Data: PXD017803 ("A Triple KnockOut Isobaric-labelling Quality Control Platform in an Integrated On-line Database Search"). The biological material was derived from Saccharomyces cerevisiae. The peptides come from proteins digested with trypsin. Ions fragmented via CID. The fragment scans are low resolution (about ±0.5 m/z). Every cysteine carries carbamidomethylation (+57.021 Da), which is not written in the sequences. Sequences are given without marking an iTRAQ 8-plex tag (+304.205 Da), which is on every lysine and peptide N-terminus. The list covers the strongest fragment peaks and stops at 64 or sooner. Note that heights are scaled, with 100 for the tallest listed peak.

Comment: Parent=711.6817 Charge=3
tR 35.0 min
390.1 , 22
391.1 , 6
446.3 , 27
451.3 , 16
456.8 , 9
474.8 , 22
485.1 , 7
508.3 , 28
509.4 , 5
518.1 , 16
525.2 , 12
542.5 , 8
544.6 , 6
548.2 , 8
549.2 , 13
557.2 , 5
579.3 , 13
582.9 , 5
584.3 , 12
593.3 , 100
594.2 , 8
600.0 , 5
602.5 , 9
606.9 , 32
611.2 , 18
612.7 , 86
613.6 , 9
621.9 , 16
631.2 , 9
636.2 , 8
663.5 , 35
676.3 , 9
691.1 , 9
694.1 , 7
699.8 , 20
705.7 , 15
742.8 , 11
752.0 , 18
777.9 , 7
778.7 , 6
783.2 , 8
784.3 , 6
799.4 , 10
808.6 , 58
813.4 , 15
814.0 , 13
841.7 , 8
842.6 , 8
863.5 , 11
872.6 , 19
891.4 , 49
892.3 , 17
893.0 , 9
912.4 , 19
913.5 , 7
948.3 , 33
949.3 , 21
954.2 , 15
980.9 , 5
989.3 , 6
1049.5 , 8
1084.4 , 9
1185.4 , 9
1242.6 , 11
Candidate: MLSFEGDTGPYLQYAH (very strong)
PTMs: only the fixed ones; Formula: C90[13C]7H141N22[15N]O29S; Monoisotopic mass: 2132.0191 Da; Precursor error: +1.9 ppm; Matched intensity: 69%; Bonds covered: 13 of 15; Protein match: Arginine--tRNA ligase, cytoplasmic (YDR341C, Q05506); Termini: one end was not made by the enzyme; Order not shown by the fragments: M1-L2, P10-Y11
Ions assigned:
m/z 390.1: y3
m/z 518.1: y4
m/z 631.2: y5
m/z 891.4: y7
m/z 446.3: y7^2+
m/z 948.3: y8
m/z 474.8: y8^2+
m/z 1049.5: y9
m/z 525.2: y9^2+
m/z 582.9: y10^2+
m/z 611.2: y11^2+
m/z 549.2: b2
m/z 636.2: b3
m/z 783.2: b4
m/z 912.4: b5
m/z 1084.4: b7
m/z 1185.4: b8
m/z 593.3: b8^2+
m/z 1242.6: b9
m/z 621.9: b9^2+
m/z 752.0: b11^2+
m/z 808.6: b12^2+
m/z 872.6: b13^2+
m/z 954.2: b14^2+
m/z 989.3: b15^2+
m/z 584.3: b8-H2O^2+
m/z 612.7: b9-H2O^2+
m/z 742.8: b11-H2O^2+
m/z 799.4: b12-H2O^2+
m/z 863.5: b13-H2O^2+
m/z 705.7: precursor-H2O^3+
m/z 391.1: y3 isotope
m/z 892.3: y7 isotope
m/z 913.5: b5 isotope
m/z 949.3: y8 isotope